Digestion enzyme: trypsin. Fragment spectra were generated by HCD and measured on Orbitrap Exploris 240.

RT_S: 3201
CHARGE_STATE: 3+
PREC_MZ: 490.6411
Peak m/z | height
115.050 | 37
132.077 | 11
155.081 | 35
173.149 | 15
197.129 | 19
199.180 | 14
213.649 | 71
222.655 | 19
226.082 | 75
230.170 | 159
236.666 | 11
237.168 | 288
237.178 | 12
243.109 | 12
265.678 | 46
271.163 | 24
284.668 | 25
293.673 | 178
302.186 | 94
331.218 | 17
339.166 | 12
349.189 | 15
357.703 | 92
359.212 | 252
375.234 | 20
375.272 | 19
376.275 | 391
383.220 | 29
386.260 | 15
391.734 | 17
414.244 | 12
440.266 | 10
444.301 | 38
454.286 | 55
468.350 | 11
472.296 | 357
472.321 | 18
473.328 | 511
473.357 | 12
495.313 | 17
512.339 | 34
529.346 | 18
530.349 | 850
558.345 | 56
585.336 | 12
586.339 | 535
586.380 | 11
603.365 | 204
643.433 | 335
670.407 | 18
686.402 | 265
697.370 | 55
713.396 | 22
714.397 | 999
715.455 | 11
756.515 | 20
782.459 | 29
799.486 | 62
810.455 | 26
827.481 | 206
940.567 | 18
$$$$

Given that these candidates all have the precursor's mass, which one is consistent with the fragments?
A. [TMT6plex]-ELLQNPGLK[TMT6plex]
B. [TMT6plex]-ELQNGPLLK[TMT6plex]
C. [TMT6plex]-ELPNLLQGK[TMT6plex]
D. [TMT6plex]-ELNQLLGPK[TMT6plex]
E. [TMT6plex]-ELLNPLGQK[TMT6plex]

Final answer: D, [TMT6plex]-ELNQLLGPK[TMT6plex]. Matched b and y ion counts: 5 for A, 5 for B, 3 for C, 13 for D and 3 for E.

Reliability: very strong
Peak labels:
ion	m/z
internal GP	155.081
cleaved tag	230.170
y2(2+)	237.168
internal NQ	243.109
y3(2+)	265.678
a1	331.218
b1	359.212
y1	376.275
a2	444.301
b2-18	454.286
b2	472.296
y2	473.328
y3-18	512.339
y3	530.349
a3	558.345
b3	586.339
y4	643.433
a4	686.402
b4-17	697.370
b4	714.397
y5	756.515
a5	799.486
b5-17	810.455
b5	827.481
b6	940.567